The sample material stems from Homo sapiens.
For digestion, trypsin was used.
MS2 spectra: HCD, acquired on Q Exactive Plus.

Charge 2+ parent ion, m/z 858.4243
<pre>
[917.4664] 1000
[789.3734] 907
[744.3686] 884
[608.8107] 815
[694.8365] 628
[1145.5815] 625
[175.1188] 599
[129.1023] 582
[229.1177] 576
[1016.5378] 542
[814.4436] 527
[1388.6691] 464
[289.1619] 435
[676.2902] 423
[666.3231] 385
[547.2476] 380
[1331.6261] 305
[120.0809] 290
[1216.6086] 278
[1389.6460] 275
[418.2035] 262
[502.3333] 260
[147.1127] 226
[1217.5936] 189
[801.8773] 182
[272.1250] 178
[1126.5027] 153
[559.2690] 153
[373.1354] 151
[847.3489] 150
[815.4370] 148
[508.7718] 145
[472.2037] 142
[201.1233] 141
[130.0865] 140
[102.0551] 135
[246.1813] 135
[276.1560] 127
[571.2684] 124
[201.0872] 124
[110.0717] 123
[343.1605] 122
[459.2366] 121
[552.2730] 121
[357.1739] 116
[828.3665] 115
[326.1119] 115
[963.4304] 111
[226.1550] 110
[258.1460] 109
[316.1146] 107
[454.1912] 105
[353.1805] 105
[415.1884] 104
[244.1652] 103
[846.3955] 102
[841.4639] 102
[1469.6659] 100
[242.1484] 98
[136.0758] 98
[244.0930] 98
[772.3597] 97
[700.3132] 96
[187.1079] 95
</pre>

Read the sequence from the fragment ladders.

Precursor (2+) at m/z 858.4243: neutral mass 1714.834 Da.

y ions read from the C-terminal end; the starting point is water plus a proton (19.018):
y1 175.1188: +156.1010 = R
y2 289.1619: +114.0431 = N
y3 418.2035: +129.0416 = E
y4 547.2476: +129.0441 = E
y5 676.2902: +129.0426 = E
y6 789.3734: +113.0832 = L/I
y7 917.4664: +128.0930 = K
y8 1016.5378: +99.0714 = V
y9 1145.5815: +129.0437 = E
y10 1216.6086: +71.0271 = A
y11 1331.6261: +115.0175 = perhaps D
From the end of the y ladder to the whole peptide (MH+): 384.22 = unidentified residues

With a proton (1.007) as the starting point, the b ladder from the N-terminus reads:
b2 229.1177: +228.1104 = a gap, perhaps D + L/I, or E + V, or M + P
b? 571.2684: +342.1507 = unidentified residues
b? 700.3132: +129.0448 = E

b 229.1177 plus y 1331.6261 differs from the neutral mass plus two protons by 156.10 = a gap, perhaps R, or G + V

Putting the steps together: [gap 228.1104][gap 156.10][gap 115.0175]AEVKLEEENR. This is not a full sequence. L = Leu or Ile.

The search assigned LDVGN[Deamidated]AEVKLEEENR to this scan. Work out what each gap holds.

- LD: calculated 228.111, observed 228.1104
- VG: calculated 156.090, observed 156.10
- N[Deamidated]: calculated 115.027, observed 115.0175
The whole peptide comes to 1714.837 Da, against 1714.834 measured.

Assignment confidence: 98%
Peak labels: [(917.4664, "y7"), (789.3734, "y6"), (744.3686, "y13^2"), (608.8107, "y10^2"), (694.8365, "y12^2"), (1145.5815, "y9"), (175.1188, "y1"), (229.1177, "b2"), (1016.5378, "y8"), (1388.6691, "y12"), (289.1619, "y2"), (676.2902, "y5"), (666.3231, "y11^2"), (547.2476, "y4"), (1331.6261, "y11"), (1216.6086, "y10"), (418.2035, "y3"), (801.8773, "y14^2"), (272.1250, "int. DVG"), (373.1354, "int. EEN"), (508.7718, "y8^2"), (201.1233, "a2"), (102.0551, "immonium E"), (571.2684, "b6"), (201.0872, "int. AE"), (343.1605, "int. VGN[Deamidated]A"), (459.2366, "y7^2"), (316.1146, "int. N[Deamidated]AE"), (244.0930, "int. EN"), (700.3132, "b7")]